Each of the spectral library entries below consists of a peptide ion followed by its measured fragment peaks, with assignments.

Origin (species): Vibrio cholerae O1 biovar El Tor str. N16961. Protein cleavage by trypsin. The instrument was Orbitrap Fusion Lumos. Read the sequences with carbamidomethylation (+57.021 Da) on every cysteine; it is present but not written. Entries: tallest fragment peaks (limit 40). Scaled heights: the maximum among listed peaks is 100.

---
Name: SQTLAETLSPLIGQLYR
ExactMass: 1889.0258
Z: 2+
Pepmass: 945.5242
MZ: [101.070,110.071,120.081,129.102,130.086,136.075,147.112,159.092,175.118,178.361,198.088,201.087,201.123,215.140,216.098,219.115,228.134,229.117,230.112,299.135,301.185,317.146,330.167,397.207,412.219,471.226,489.231,636.347,695.337,817.443,959.570,1046.603,1088.571,1106.536,1159.695,1260.745,1261.722,1389.767,1460.817,1461.800]
i: [14,18,39,24,14,39,24,15,28,23,13,12,14,15,42,13,15,12,12,32,17,29,13,13,17,21,19,18,16,12,75,100,50,18,47,53,36,44,48,29]
assignment: ["imm. Q",null,null,null,null,"imm. Y",null,null,"y1+",null,"b2-H2O+","int. AE","int. LS","int. TL","b2+",null,null,null,"int. QT","b3-H2O+",null,"b3+",null,null,"b4-H2O+",null,null,"y5+",null,null,"y8+","y9+",null,null,"y10+","y11+",null,"y12+","y13+",null]
Estimated confidence: 0.99

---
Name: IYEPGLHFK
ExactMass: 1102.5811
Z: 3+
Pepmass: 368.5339
MZ: [110.072,115.051,129.103,130.066,130.087,132.081,136.076,147.113,159.092,187.087,187.145,202.087,209.093,215.140,228.171,246.125,246.182,249.160,265.119,274.119,285.136,293.114,294.182,308.173,315.689,349.704,359.266,360.269,377.231,405.224,431.242,460.315,461.317,522.305,524.301,552.294,587.360,601.348,647.397,698.401]
i: [18,35,36,38,27,46,100,57,14,49,38,10,9,59,8,91,63,19,58,25,17,12,17,12,9,28,10,11,15,32,22,47,82,9,9,15,9,25,13,53]
assignment: ["imm. H",null,"y1-H2O+",null,"y1-NH3+",null,"imm. Y","y1+",null,null,null,null,null,null,null,null,null,"a2+",null,null,null,null,"y2+","int. GLH",null,"y6++",null,null,null,"y7-H2O++","y3+",null,null,null,null,"int. PGLHF",null,"y5+",null,"y6+"]
Estimated confidence: 0.99

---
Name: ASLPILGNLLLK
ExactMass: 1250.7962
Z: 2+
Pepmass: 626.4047
MZ: [120.081,129.102,136.076,147.113,159.077,173.129,183.149,187.144,201.124,211.144,215.139,254.150,260.197,285.156,294.181,324.229,369.217,370.248,373.280,398.239,483.329,486.366,490.829,494.302,495.294,511.325,547.372,580.381,591.351,600.406,608.381,617.348,657.430,704.438,721.461,770.514,817.530,834.545,883.597,980.652]
i: [9,9,13,13,6,4,60,4,7,38,4,24,10,8,4,12,5,5,5,10,4,4,66,6,4,7,4,4,4,4,12,4,47,6,10,100,4,6,31,100]
assignment: [null,"y1-H2O+",null,"y1+","b2+","int. SL-CO","int. LP-CO",null,"int. SL","int. LP",null,"b3-H2O+","y2+","int. LGN",null,"int. LPI","b4+",null,"y3+","int. ILGN",null,"y4+","y9++",null,"int. PILGN",null,"y10++",null,null,"y5+","int. PILGNL",null,"y6+",null,null,"y7+",null,null,"y8+","y9+"]
Estimated confidence: 0.99